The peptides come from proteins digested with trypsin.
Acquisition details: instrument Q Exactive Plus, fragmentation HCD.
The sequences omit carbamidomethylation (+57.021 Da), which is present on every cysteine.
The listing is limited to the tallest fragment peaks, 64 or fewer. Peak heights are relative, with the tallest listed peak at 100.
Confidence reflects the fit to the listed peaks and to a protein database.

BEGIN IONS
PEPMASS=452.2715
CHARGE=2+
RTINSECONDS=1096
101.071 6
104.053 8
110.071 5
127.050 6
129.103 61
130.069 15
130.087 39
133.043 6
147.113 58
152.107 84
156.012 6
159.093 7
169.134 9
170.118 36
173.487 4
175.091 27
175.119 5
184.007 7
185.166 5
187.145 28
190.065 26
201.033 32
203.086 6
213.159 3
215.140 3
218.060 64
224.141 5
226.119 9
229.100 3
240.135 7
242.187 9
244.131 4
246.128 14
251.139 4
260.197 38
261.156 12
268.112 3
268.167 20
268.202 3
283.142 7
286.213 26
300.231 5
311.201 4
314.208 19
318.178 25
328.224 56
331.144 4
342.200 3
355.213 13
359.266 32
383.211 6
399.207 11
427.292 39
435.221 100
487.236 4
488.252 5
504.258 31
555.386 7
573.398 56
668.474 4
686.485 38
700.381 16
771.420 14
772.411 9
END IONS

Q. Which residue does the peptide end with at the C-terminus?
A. K = lysine.

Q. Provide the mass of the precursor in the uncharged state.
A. The neutral mass is 902.528 Da, from (m/z − 1.00728) × 2.

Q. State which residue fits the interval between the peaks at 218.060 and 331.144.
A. The spacing comes out at 113.084. That corresponds to leucine or isoleucine (L/I), residue mass 113.084.

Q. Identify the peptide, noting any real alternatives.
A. GCIK[+86.0368]VLK
Certainty: probable, 90%

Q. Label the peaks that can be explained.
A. 147.11: y1 | 260.20: y2 | 359.27: y3 | 573.40: y4 | 686.49: y5 | 218.06: b2 | 331.14: b3 | 129.10: y1-H2O | 130.09: y1-NH3 | 242.19: y2-H2O | 555.39: y4-H2O | 190.07: a2 | 427.29: internal IK[+86.0368]V | 488.25: internal CIK[+86.0368] | 133.04: C(cam) immonium